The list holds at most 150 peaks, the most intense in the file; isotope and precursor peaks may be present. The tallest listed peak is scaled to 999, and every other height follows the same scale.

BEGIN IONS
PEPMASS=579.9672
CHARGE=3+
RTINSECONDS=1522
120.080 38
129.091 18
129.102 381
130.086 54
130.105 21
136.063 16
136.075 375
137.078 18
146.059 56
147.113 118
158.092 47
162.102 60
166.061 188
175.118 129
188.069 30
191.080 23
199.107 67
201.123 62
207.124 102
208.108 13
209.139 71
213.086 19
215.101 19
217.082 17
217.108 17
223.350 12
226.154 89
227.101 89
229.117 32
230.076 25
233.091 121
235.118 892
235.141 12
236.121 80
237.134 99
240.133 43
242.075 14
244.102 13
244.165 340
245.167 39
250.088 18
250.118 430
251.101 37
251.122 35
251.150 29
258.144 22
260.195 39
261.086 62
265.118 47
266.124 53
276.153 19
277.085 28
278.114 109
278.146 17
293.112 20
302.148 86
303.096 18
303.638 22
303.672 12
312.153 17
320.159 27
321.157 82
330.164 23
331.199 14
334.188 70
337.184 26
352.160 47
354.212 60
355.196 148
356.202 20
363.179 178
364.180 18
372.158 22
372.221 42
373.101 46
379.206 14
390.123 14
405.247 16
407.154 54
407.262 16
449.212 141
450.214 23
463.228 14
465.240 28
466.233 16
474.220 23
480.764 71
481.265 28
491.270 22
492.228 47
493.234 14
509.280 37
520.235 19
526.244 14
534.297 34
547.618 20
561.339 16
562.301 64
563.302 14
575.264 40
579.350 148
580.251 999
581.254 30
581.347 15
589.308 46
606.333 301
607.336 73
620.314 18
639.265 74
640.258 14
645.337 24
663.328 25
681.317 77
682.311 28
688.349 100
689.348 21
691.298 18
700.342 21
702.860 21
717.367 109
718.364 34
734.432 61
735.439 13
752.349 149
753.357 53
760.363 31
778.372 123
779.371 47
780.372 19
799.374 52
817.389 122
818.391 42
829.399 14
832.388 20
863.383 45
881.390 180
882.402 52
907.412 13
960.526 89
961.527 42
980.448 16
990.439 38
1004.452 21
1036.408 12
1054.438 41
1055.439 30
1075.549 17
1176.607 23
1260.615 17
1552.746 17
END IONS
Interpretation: PHVDITDPEKPHQPK
How sure: 99%
Theoretical neutral mass: 1736.8846 Da
Mass error: -2.8 ppm
Explained intensity: 42%
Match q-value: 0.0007
Taxon: Homo sapiens
Assigned peaks:
- y(1), 147.113
- y(2), 244.165
- y(3), 372.221
- y(4), 509.280
- y(5), 606.333
- y(5)^2+, 303.672
- y(6), 734.432
- y(8), 960.526
- y(8)^2+, 480.764
- y(9), 1075.549
- y(10), 1176.607
- y(11)^2+, 645.337
- y(12)^2+, 702.860
- y(14)^3+, 547.618
- b(2), 235.118
- b(3), 334.188
- b(4), 449.212
- b(5), 562.301
- b(7), 778.372
- b(9), 1004.452
- y(1)-H2O, 129.102
- y(1)-NH3, 130.086
- y(2)-H2O, 226.154
- y(3)-H2O, 354.212
- y(3)-NH3, 355.196
- y(4)-H2O, 491.270
- y(5)-NH3, 589.308
- b(2)-H2O, 217.108
- b(7)-H2O, 760.363
- a(2), 207.124
- int DIT-H2O, 312.153
- int DIT, 330.164
- int HVD, 352.160
- int PHQ, 363.179
- int PEKPHQ, 717.367
- y(1)-H2O isotope, 130.105
- b(2) isotope, 236.121
- y(2) isotope, 245.167
- y(3)-NH3 isotope, 356.202
- int PHQ isotope, 364.180
- b(4) isotope, 450.214
- y(8)^2+ isotope, 481.265
- b(5) isotope, 563.302
- y(5) isotope, 607.336
- int PEKPHQ isotope, 718.364
- y(6) isotope, 735.439
- b(7) isotope, 779.371
- b(7) 2nd isotope, 780.372
- y(8) isotope, 961.527

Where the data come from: Species in the dataset: Caenorhabditis elegans and Homo sapiens. Peptides were produced with trypsin as the protease. The peptide ions were fragmented by HCD; the mass spectrometer was Q Exactive HF.